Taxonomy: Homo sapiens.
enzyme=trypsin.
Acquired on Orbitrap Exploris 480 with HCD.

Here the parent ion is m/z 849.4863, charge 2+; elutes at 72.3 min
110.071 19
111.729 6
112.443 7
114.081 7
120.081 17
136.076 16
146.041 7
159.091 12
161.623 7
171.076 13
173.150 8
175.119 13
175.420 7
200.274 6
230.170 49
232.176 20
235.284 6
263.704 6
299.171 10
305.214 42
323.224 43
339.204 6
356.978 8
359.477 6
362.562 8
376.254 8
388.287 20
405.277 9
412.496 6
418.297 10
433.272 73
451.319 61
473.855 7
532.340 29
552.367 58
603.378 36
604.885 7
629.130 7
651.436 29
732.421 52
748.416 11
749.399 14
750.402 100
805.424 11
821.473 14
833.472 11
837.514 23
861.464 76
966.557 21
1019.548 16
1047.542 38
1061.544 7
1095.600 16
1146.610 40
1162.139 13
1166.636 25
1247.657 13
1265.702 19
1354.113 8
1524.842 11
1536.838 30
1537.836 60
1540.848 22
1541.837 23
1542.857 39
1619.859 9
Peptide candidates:
1) [+304.2071]-QVAEEWVTK[+304.2071]	0.99
Modified residues: a TMTpro tag on the N-terminus and a TMTpro tag on K9 | Monoisotopic mass: 1696.9645 Da | Precursor error: -3.8 ppm | Intensity explained: 49% | Bond coverage: 8 of 8 | Protein match: N-acetylneuraminate lyase (NPL, Q9BXD5) | Location: 65-73 | Residues whose order the peaks leave open: none
Peak labels: 451.319 y1; 552.367 y2; 651.436 y3; 837.514 y4; 966.557 y5; 1095.600 y6; 1166.636 y7; 1265.702 y8; 433.272 b1; 532.340 b2; 603.378 b3; 732.421 b4; 861.464 b5; 1047.542 b6; 1146.610 b7; 1247.657 b8; 405.277 a1; 833.472 a5; 1019.548 a6; 159.091 Imm-W; 305.214 intact tag